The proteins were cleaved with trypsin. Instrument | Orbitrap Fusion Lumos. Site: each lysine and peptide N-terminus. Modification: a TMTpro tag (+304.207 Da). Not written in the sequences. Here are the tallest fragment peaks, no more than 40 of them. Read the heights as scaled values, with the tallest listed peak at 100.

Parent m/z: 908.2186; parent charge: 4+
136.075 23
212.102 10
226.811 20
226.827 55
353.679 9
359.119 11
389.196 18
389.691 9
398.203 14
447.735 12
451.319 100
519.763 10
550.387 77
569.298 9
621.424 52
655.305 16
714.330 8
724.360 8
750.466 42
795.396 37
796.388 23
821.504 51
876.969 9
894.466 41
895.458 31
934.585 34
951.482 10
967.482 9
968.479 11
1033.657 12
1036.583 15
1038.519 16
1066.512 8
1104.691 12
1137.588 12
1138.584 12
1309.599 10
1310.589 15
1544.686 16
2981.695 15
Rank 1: GM[Dioxidation]NTAVGDEGGYAPNLGSNAEALAVIAEAVK (unlikely, 35%)
Identified fragments: 451.319 -> y1 | 550.387 -> y2 | 621.424 -> y3 | 750.466 -> y4 | 821.504 -> y5 | 934.585 -> y6 | 1033.657 -> y7 | 1104.691 -> y8 | 967.482 -> b7 | 212.102 -> internal-PN | 359.119 -> internal-GDEG | 136.075 -> Y immonium